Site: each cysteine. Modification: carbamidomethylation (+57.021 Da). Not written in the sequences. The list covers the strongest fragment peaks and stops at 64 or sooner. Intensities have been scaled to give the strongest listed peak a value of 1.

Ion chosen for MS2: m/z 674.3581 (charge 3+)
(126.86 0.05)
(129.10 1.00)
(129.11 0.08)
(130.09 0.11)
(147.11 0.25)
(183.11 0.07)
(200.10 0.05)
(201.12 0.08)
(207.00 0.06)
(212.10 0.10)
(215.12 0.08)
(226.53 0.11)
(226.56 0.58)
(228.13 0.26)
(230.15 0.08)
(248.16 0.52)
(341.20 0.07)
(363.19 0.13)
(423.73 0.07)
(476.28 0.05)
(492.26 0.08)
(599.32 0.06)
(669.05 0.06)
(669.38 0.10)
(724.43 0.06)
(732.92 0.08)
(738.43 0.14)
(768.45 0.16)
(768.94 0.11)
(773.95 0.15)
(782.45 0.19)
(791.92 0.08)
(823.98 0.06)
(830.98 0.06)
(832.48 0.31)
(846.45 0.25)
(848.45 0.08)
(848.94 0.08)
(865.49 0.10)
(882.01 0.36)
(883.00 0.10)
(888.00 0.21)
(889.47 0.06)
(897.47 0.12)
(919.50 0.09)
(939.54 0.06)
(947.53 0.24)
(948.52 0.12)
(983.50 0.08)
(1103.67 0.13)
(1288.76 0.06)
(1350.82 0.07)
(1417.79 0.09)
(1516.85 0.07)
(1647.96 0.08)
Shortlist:
#1 INPNGGSIALTHPLGM(ox)TGVR: 0.90
Formula: C86H145N27O27S
Precursor neutral mass: 2020.052 Da
Residues whose order the peaks leave open: I1-N2, G5-A9, L10-T11, P13-R20
Marked peaks: 846.45 is y8 | 423.73 is y8^2 | 983.50 is y9 | 492.26 is y9^2 | 599.32 is y11^2 | 791.92 is y16^2 | 848.94 is y17^2 | 897.47 is y18^2 | 228.13 is b2 | 782.45 is y8-CH4SO | 919.50 is b10-H2O | 129.11 is Imm-R

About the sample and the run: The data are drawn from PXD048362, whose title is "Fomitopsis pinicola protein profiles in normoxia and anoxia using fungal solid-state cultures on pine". Material from Fomitopsis pinicola was analysed. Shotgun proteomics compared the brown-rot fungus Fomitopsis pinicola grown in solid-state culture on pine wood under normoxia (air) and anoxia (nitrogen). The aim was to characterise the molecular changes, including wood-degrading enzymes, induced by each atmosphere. Digestion: trypsin. Instrument of acquisition: Orbitrap Exploris 480.